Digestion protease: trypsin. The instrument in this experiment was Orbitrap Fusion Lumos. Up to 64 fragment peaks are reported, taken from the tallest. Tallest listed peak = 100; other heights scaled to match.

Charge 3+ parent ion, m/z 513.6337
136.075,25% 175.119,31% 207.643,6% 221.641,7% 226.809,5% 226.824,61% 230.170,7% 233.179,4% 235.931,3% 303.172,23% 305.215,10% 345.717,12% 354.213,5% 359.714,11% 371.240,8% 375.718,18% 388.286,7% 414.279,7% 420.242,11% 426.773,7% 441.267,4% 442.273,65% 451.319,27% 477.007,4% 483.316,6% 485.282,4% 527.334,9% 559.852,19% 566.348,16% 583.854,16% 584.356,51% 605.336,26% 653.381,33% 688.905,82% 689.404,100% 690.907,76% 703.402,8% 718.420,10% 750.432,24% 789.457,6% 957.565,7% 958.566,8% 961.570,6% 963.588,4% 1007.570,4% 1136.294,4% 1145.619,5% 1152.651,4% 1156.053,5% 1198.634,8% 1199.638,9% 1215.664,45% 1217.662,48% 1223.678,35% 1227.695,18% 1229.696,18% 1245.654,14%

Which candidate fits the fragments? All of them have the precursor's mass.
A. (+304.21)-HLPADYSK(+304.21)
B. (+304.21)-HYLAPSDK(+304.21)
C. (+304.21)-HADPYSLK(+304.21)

(+304.21)-HYLAPSDK(+304.21), labeled B. Count of matched b and y ions: 3 for A, 12 for B and 3 for C.

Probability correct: 0.99
Assigned peaks:
136.075	imm. Y
221.641	b1^2
303.172	b2^2
305.215	intact tag
359.714	b3^2
375.718	y4^2
414.279	a1
442.273	b1
451.319	y1
566.348	y2
605.336	b2
653.381	y3
718.420	b3
750.432	y4
789.457	b4